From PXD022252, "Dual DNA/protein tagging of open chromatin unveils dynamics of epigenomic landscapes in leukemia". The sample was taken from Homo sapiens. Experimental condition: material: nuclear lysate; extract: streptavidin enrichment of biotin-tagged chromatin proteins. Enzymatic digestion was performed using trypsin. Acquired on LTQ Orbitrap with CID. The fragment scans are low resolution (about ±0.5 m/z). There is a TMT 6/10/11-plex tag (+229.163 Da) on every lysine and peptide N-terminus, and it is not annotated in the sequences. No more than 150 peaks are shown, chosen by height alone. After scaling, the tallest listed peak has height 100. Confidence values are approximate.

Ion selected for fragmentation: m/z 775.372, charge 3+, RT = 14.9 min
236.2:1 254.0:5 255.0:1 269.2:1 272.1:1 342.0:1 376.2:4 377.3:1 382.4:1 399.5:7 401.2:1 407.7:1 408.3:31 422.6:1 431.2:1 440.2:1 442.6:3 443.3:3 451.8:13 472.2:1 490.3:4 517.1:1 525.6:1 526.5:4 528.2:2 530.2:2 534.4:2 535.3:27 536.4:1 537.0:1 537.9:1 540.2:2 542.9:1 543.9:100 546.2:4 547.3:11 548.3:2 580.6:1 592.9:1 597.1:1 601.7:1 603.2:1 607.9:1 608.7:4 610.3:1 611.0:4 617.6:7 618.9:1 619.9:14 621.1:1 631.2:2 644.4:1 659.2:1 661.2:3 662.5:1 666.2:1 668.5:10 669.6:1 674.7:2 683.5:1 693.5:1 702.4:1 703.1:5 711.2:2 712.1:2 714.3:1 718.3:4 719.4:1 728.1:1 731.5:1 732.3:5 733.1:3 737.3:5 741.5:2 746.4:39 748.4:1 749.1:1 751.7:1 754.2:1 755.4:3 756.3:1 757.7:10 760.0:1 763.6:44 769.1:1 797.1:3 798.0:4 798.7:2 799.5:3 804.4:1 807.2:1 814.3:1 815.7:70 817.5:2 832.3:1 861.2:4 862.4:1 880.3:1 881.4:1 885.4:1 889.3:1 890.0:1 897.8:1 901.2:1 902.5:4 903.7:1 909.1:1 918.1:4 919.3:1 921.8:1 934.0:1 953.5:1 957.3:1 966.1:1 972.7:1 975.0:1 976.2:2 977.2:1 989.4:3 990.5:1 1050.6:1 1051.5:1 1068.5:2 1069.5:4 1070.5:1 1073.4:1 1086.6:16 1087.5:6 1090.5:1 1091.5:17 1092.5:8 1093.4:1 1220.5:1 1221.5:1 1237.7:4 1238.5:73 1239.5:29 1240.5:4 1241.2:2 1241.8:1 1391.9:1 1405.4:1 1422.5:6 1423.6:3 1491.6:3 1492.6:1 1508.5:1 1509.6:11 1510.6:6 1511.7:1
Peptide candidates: {"EGNTTEDDFPSSPGNGNK": "very strong, 99%"}
Mods: only the fixed ones; Chemical formula: C91[13C]8H152N24[15N]2O38; Matched intensity: 72%; Backbone bonds with an ion: 12 of 17; Taxon: Homo sapiens; Measured neutral mass: 2323.094 Da
Labelled peaks: {"376.2": "y1", "377.3": "y1 M+1", "408.3": "y6++", "451.8": "y7++", "490.3": "y2", "535.3": "y9-NH3++ or y9-H2O++", "543.9": "y9++", "547.3": "y3", "548.3": "y3 M+1", "617.6": "y10++", "619.9": "b9++", "661.2": "y4", "668.5": "b10++", "718.3": "y5", "719.4": "y5 M+1", "746.4": "b12-H2O++", "755.4": "b12++", "797.1": "y13++", "815.7": "y6", "861.2": "b6", "862.4": "b6 M+1", "902.5": "y7", "903.7": "y7 M+1", "918.1": "b16++", "989.4": "y8", "990.5": "y8 M+1", "1068.5": "y9-H2O", "1069.5": "y9-NH3", "1070.5": "y9-NH3 M+1", "1086.6": "y9", "1087.5": "y9 M+1", "1091.5": "b8", "1092.5": "b8 M+1", "1238.5": "b9", "1239.5": "b9 M+1", "1422.5": "b11", "1423.6": "b11 M+1", "1491.6": "b12-H2O", "1492.6": "b12-H2O M+1", "1509.6": "b12", "1510.6": "b12 M+1"}